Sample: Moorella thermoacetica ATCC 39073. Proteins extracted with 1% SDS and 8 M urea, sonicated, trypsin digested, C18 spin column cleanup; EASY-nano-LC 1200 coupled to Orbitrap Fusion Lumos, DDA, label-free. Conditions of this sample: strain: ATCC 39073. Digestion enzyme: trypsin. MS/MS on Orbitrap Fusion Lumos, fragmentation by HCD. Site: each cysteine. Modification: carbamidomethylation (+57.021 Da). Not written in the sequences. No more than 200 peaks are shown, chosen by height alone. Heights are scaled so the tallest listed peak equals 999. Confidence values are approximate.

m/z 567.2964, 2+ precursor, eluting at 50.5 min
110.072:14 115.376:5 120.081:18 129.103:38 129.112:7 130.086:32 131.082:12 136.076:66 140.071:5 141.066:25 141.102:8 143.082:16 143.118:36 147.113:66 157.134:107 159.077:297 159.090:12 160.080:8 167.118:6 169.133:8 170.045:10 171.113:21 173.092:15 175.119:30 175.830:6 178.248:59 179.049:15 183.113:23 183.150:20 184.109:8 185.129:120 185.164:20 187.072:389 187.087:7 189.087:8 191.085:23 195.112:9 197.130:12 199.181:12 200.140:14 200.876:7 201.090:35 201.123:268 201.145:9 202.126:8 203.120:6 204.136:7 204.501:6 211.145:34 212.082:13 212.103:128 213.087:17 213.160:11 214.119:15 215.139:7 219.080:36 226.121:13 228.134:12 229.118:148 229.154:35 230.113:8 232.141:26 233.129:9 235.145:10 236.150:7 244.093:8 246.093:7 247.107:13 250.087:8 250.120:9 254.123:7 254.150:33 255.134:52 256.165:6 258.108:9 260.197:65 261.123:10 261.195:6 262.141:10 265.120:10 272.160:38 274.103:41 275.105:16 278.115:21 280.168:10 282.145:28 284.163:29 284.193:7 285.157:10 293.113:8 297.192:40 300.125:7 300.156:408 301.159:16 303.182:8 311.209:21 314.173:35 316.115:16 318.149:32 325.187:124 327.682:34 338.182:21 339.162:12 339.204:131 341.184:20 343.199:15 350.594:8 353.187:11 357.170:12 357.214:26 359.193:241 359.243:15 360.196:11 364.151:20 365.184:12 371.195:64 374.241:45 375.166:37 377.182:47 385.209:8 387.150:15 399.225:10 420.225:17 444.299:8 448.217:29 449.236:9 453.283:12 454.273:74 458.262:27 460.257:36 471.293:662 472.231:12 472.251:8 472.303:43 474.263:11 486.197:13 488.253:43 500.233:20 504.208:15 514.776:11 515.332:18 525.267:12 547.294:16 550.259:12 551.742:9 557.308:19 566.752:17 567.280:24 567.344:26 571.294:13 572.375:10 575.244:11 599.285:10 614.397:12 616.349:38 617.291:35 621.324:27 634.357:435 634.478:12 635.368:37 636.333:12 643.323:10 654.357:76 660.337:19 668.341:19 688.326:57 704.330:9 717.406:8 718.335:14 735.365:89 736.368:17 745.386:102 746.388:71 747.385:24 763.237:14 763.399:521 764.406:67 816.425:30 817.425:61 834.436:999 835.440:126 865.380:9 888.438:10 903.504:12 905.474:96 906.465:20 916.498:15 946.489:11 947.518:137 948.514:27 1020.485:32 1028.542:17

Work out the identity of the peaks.
834.436 → y7
471.293 → y4
763.399 → y6
634.357 → y5
300.156 → b3
187.072 → b2
159.077 → a2
947.518 → y8
212.103 → int. PN
835.440 → y7 M+1
325.187 → int. PNI
185.129 → int. AL
157.134 → int. AL-CO
745.386 → y6-H2O
746.388 → y6-H2O M+1
764.406 → y6 M+1
147.113 → y1
136.076 → immonium Y
260.197 → y2
371.195 → b4
374.241 → y3
488.253 → int. YPNI
129.103 → y1-H2O
272.160 → a3
375.166 → int. YPN
314.173 → int. LAE
130.086 → y1-NH3
816.425 → y7-H2O
282.145 → b3-H2O
948.514 → y8 M+1
357.214 → y3-NH3
747.385 → y6-H2O M+2
364.151 → int. AEY
500.233 → b5
275.105 → int. EY-H2O
301.159 → b3 M+1
343.199 → a4
504.208 → int. EYPN
200.140 → int. NI-CO
453.283 → y4-H2O
228.134 → int. NI
474.263 → y8 2+
265.120 → int. EY-CO
261.123 → int. YP
233.129 → int. YP-CO
184.109 → int. PN-CO
160.080 → a2 M+1
293.113 → int. EY
385.209 → int. ALAE
256.165 → int. ALA

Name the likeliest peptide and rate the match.
DALAEYPNIK
Estimated confidence: firm, 99%
Likely co-fragmented peptide: DLAVNYVPDK, charge 2, m/z 567.30; its peaks: b2 229.118, y2 262.141, y3 359.193, b4 399.225, y4 458.262, y5 621.324, y6 735.365, y8 905.474